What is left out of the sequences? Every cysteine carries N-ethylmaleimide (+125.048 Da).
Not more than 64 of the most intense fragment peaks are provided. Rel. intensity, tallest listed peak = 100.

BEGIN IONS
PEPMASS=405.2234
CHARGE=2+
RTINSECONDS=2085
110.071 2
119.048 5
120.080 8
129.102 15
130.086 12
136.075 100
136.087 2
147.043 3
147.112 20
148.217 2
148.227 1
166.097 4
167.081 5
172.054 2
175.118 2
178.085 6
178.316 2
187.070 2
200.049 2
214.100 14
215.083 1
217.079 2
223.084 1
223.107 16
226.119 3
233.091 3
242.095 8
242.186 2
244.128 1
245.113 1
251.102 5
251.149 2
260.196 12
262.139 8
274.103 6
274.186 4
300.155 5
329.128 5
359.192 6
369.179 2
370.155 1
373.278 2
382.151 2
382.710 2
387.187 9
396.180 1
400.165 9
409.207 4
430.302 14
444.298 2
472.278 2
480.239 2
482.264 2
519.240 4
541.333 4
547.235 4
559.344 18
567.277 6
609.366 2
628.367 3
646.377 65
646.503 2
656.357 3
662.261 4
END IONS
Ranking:
1. YSEGLLK 0.99
Formula: C37H60N8O12 | Backbone bonds with an ion: 6 of 6 | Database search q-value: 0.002 | Neutral mass: 808.432 Da | Order not shown by the fragments: none
Assignments:
129.10  y1-H2O
130.09  y1-NH3
136.08  imm. Y
147.11  y1
187.07  EG internal
217.08  SE internal
223.11  a2
233.09  b2-H2O
242.19  y2-H2O
251.10  b2
260.20  y2
274.10  SEG internal
300.16  EGL internal
373.28  y3
387.19  SEGL internal
430.30  y4
541.33  y5-H2O
559.34  y5
628.37  y6-H2O
646.38  y6

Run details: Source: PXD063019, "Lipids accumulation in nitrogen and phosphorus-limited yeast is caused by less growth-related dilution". Species listed for the study: Yarrowia lipolytica and Rhodotorula toruloides. The sample: strain: IFO0880; material: cells; method: label-free data-dependent acquisition, Orbitrap Fusion Lumos. Protease used: trypsin. Fragmented using HCD.